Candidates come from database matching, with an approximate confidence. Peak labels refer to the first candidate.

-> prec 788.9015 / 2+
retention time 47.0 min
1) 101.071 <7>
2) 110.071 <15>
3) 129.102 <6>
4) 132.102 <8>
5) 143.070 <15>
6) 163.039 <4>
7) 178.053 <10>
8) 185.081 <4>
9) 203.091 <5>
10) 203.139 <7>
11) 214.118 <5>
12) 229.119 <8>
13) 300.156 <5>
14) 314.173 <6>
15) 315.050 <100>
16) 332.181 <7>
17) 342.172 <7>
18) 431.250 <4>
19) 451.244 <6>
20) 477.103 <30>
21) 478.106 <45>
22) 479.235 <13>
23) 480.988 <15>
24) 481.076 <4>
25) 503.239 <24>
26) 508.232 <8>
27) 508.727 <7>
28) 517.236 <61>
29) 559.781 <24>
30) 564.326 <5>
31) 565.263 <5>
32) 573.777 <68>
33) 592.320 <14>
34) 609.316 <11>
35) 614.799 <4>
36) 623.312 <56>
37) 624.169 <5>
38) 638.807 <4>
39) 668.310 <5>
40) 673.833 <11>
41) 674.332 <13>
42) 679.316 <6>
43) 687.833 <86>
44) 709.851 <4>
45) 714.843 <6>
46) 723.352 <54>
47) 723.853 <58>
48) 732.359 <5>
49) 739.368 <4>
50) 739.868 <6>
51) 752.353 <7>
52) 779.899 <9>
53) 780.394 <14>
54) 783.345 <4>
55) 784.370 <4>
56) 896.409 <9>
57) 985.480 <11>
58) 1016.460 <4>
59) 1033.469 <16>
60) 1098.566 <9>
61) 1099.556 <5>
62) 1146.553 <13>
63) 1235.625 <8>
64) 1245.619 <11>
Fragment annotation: imm(Q) 101.071, imm(H) 110.071, y1 132.102, y2 203.139, b2 214.118, internal VE 229.119, internal VEA 300.156, y3-H2O 314.173, y3 332.181, b3 342.172, y4 431.250, a4 451.244, b4 479.235, b9-H2O^2+ 508.232, b9-NH3^2+ 508.727, b9^2+ 517.236, a5 564.326, b10-NH3^2+ 565.263, b10^2+ 573.777, b5 592.320, y11-H2O^2+ 609.316, b11-NH3^2+ 614.799, b11^2+ 623.312, y12-NH3^2+ 673.833, y12-NH3^2+ iso1 674.332, b12-NH3^2+ 679.316, b12^2+ 687.833, b13-NH3^2+ 714.843, b13^2+ 723.352, b13^2+ iso1 723.853, y13^2+ 739.368, y13^2+ iso1 739.868, b6 752.353, parent-H2O^2+ 779.899, parent-NH3^2+ 780.394, b8 896.409, y9 985.480, b9 1033.469, y10 1098.566, b10 1146.553, y11 1235.625, b11 1245.619
Proposed peptides:
1. VNQHLC[Carbamidomethyl]GSHLVEAL - confident
Error: +3.6 ppm
Bonds covered: 12 of 13
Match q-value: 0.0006

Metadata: The sample comes from Homo sapiens. Sample details: genotype: CPE knockout. Prep note: protease digestion skipped. Measurements were performed with Orbitrap Exploris 480 as the instrument.